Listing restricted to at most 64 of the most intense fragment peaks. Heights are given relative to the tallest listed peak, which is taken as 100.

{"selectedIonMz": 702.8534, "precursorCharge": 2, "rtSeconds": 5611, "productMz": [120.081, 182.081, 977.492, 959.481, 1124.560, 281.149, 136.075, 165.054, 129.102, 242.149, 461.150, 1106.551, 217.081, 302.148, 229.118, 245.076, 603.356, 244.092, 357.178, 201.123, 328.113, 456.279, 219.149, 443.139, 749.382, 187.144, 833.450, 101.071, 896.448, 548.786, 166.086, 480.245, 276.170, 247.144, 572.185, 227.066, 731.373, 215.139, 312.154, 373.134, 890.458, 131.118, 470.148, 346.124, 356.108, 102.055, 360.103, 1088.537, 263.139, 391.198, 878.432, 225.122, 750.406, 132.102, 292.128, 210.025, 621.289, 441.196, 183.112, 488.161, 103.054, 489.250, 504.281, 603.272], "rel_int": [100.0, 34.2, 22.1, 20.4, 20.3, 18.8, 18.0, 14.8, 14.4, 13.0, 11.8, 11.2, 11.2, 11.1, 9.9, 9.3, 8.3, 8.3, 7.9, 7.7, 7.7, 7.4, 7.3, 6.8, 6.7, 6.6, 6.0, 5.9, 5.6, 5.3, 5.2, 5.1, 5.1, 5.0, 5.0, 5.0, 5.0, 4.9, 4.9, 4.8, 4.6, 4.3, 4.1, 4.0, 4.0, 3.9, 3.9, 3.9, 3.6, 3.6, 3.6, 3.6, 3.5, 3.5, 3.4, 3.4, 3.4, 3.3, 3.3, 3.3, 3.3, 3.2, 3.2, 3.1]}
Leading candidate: LDFKVTEGSFVY
Match probability: 0.99
Mods: none; Formula: C67H97N13O20; Monoisotopic mass: 1403.6973 Da; Precursor mass error: -3.6 ppm; Share of listed intensity explained: 54%; Cleavages seen: 6 of 11; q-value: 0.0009; Source protein: Rab GDP dissociation inhibitor beta (GDI2, P50395); Taxon: Homo sapiens; Observed mass: 1403.692 Da
Peak assignments: F immonium (120.081), y1 (182.081), b9 (977.492), b9-H2O (959.481), b10 (1124.560), y2 (281.149), Y immonium (136.075), b10-H2O (1106.551), b2 (229.118), a2 (201.123), int(FV-CO) (219.149), b9-H2O^2+ (480.245), int(FK) (276.170), int(FV) (247.144), b8 (890.458), E immonium (102.055), y2-H2O (263.139), int(DFK) (391.198), int(GSF) (292.128), b9^2+ (489.250), b4 (504.281)

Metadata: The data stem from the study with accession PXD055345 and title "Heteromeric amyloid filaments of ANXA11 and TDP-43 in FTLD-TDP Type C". The sample derives from Homo sapiens. Experimental condition: material: prefrontal cortex, sarkosyl-insoluble filament extract; clinical group: FTLD-TDP type C; extract: sarkosyl-insoluble, chymotrypsin digest; fraction: 1. Peptides were produced with chymotrypsin as the protease. Spectra from Q Exactive Plus, fragmentation method HCD.